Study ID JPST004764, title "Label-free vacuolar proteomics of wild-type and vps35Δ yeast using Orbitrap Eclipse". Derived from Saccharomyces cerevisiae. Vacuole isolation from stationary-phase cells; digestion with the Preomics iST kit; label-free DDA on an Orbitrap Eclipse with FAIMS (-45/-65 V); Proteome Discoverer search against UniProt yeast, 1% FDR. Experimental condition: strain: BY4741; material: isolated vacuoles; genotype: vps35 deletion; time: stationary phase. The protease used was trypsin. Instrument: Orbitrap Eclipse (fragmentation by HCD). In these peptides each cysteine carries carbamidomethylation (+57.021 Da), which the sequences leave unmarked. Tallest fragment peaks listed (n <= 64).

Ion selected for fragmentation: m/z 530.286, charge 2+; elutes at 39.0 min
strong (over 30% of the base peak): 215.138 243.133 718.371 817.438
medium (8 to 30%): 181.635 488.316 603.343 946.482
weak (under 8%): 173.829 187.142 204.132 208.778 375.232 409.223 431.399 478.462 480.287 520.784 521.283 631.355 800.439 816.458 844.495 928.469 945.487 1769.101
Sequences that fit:
1. IEVN[+0.9840]DLSLR [0.99]
Mods: deamidation on N4; Monoisotopic mass: 1058.5608 Da; Intensity explained: 84%; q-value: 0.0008; Protein: ATP-dependent bile acid permease (YBT1, P32386); Protein positions: 1381-1389; Protein's organism: Saccharomyces cerevisiae; Precursor neutral mass: 1058.557 Da
Fragment matches:
215.138,a2
243.133,b2
375.232,y3
409.223,y7^2+
488.316,y4
521.283,p-H2O^2+
603.343,y5
718.371,y6
817.438,y7
928.469,y8-H2O
946.482,y8